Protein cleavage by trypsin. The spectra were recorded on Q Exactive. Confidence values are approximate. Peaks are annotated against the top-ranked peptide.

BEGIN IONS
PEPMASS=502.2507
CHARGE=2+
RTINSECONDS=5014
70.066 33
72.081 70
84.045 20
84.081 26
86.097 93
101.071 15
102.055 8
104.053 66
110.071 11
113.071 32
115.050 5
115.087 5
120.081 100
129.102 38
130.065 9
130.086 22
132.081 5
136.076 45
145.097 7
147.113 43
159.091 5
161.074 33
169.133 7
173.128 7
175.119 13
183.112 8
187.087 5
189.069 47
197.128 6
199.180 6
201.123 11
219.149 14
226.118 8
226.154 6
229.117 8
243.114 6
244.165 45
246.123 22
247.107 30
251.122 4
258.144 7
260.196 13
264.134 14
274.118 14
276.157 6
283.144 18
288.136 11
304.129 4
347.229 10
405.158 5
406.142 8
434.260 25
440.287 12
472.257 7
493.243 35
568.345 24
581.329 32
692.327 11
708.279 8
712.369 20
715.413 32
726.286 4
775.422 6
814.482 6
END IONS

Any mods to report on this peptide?
Modifications to report: none.

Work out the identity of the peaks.
84.045 (imm Q-NH3), 84.081 (imm K-NH3), 86.097 (imm L/I), 101.071 (a1), 104.053 (imm M), 120.081 (imm F), 129.102 (y1-H2O), 130.086 (y1-NH3), 136.076 (imm Y), 147.113 (y1), 173.128 (internal-SL-CO), 183.112 (internal-SL-H2O), 201.123 (internal-SL), 260.196 (y2), 264.134 (a2), 274.118 (b2-H2O), 347.229 (y3), 405.158 (b3-H2O), 406.142 (b3-NH3), 434.260 (y4), 493.243 (prec-H2O^2), 581.329 (y5), 712.369 (y6), 726.286 (b6-H2O)

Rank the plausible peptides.
QYMFSSLK, 99%